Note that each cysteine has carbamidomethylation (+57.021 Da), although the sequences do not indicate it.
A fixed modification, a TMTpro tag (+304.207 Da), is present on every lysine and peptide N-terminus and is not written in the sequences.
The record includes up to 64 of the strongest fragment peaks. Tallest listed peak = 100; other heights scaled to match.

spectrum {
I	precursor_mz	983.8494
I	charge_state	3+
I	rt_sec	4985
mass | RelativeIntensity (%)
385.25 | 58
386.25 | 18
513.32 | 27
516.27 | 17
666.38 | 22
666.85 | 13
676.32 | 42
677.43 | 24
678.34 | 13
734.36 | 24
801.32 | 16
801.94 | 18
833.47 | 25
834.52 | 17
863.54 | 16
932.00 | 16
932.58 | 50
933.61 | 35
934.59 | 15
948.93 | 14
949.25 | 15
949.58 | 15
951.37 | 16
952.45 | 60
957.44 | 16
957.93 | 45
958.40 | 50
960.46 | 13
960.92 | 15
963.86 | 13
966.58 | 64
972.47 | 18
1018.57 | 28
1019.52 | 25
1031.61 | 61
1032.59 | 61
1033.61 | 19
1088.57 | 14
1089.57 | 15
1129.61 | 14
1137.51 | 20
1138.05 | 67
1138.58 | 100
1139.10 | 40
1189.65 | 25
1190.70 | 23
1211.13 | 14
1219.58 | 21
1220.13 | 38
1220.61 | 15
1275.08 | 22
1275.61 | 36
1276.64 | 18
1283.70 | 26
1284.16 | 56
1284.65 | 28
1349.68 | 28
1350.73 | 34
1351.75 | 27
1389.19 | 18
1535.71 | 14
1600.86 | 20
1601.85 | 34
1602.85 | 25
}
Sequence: TAGAEVVVGTCPDLGTVENVYQPLR (0.99)
Modified residues: only the fixed ones
Molecular formula: C122[13C]7H210N32[15N]2O42S
Matched intensity: 42%
Backbone bonds with an ion: 11 of 24
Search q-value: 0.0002
Protein: SGNH hydrolase family (KY5_3276, A0A291QA27)
Protein positions: 174-198
Species: Streptomyces formicae
Neutral mass: 2948.526 Da
Order taken from the database: T1-E5, G9-T10, P12-L14, G15-V17, E18-V20, P23-R25
Annotated peaks:
1138.05 → b20(2+)
966.58 → b17(2+)
1031.61 → b8
385.25 → y3
932.58 → b7
676.32 → y5
1275.61 → y11
933.61 → b7 isotope
1018.57 → y8
1349.68 → b11
513.32 → y4
833.47 → b6
1189.65 → b10
677.43 → y5 isotope
734.36 → b5
1190.70 → b10 isotope
1219.58 → b21(2+)
1600.86 → y14
1276.64 → y11 isotope
386.25 → y3 isotope
516.27 → b3-H2O or b8(2+)
834.52 → b6 isotope
801.32 → y14(2+)
960.46 → y17(2+)

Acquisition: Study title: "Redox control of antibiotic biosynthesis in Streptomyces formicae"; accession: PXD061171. Source species: Streptomyces formicae. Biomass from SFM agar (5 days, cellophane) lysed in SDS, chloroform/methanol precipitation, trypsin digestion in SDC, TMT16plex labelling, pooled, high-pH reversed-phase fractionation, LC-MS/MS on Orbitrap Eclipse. Conditions of this sample: material: whole-cell biomass; medium: SFM agar; time: 5 days growth. Peptides were produced with trypsin as the protease. Mass spectrometer Orbitrap Eclipse, fragmentation CID. Fragments were measured at unit resolution, so match them within 0.5 m/z.